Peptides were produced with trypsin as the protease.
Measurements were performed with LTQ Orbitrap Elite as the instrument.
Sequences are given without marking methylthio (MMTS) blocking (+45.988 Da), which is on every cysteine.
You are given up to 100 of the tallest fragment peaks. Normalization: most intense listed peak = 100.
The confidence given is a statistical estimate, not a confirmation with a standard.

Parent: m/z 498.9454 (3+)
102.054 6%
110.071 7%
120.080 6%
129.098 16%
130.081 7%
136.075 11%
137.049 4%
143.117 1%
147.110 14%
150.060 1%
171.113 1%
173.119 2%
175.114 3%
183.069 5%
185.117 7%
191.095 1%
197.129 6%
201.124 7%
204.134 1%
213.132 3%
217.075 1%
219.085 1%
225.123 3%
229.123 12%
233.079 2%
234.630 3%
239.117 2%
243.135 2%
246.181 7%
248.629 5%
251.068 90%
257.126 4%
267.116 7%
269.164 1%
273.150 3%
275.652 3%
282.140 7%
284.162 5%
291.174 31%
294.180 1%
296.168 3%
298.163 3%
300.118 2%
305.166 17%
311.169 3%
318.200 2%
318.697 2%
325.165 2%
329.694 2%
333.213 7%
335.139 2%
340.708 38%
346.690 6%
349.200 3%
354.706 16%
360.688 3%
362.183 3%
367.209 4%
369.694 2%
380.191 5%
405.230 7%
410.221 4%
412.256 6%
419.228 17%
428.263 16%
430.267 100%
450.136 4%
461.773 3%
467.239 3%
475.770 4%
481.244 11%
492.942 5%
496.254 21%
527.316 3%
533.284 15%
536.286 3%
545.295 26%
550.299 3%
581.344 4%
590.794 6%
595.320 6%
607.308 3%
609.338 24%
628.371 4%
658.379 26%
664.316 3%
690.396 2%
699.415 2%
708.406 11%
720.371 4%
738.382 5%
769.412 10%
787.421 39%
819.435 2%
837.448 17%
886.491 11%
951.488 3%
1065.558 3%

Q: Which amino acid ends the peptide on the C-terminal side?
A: Lysine [K].

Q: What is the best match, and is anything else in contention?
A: TKHEIVEIDPSVK
Confidence: 0.99
Other contenders: -

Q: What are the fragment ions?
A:
m/z 430.267: y4
m/z 787.421: y7
m/z 545.295: y5
m/z 658.379: y6
m/z 609.338: b5
m/z 496.254: b4
m/z 419.228: b7²⁺
m/z 837.448: b7
m/z 354.706: b6²⁺
m/z 533.284: b9²⁺
m/z 147.110: y1
m/z 708.406: b6
m/z 886.491: y8
m/z 769.412: y7-H2O
m/z 246.181: y2
m/z 333.213: y3
m/z 110.071: immonium H
m/z 102.054: immonium E
m/z 412.256: y4-H2O
m/z 248.629: b4²⁺
m/z 380.191: internal HEI
m/z 492.942: parent-H2O³⁺
m/z 284.162: internal PSV
m/z 581.344: a5
m/z 475.770: b8²⁺
m/z 410.221: b7-H2O²⁺
m/z 367.209: b3
m/z 349.200: b3-H2O
m/z 296.168: b5-H2O²⁺
m/z 225.123: internal EI-H2O
m/z 1065.558: b9
m/z 273.150: y5²⁺
m/z 362.183: internal HEI-H2O
m/z 243.135: internal EI
m/z 329.694: y6²⁺
m/z 819.435: b7-H2O
m/z 690.396: b6-H2O
m/z 300.118: internal DPS